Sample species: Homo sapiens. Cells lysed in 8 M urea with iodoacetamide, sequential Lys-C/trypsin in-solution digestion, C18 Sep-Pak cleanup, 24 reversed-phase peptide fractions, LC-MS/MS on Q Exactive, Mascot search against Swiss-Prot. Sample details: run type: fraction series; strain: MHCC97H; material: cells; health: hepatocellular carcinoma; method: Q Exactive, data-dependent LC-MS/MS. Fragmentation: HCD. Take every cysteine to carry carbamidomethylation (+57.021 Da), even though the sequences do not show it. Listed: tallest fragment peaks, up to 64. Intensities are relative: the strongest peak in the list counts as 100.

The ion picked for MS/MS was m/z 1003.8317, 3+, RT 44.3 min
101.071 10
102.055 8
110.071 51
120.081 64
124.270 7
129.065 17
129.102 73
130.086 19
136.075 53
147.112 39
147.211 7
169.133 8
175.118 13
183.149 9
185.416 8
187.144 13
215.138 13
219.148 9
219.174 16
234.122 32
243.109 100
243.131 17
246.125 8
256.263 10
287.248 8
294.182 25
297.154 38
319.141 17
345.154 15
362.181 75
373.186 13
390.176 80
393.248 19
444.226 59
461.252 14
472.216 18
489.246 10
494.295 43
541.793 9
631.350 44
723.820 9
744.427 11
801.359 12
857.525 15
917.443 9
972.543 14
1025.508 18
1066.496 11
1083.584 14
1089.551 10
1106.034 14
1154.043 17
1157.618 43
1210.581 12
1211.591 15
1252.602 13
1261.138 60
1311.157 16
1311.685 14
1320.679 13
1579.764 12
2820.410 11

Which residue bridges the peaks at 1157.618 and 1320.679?
gap=163.061; residue=tyrosine (Y); residue mass=163.063

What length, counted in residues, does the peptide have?
The peptide has 27 residues.

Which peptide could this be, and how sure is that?
AGNFVTLEEGKGDLEEYGQDLLHTVFK (prob. 0.99)

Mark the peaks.
ion	m/z
a2	101.071
immonium E	102.055
immonium H	110.071
immonium F	120.081
b2	129.065
y1-H2O	129.102
y1-NH3	130.086
immonium Y	136.075
y1	147.112
int TL-CO	187.144
int TL	215.138
b3	243.109
int LE	243.131
y2	294.182
int GNF	319.141
a4	362.181
b4	390.176
y3	393.248
a5	461.252
b5-NH3	472.216
b5	489.246
y4	494.295
y9-H2O 2+	541.793
y5	631.350
y6	744.427
y7	857.525
y8	972.543
y9-NH3	1083.584
y19 2+	1089.551
y20 2+	1154.043
y10	1157.618
y21 2+	1210.581
y22-NH3 2+	1252.602
y22 2+	1261.138
y11	1320.679

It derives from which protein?
Nicotinamide phosphoribosyltransferase (NAMPT, P43490), residues 437 to 463.

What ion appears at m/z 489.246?
The ion b5 accounts for m/z 489.246: the first 5 residues (AGNFV), charge 1+.

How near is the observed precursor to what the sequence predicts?
We calculate m/z 1003.8329, so the error is -1.1 ppm.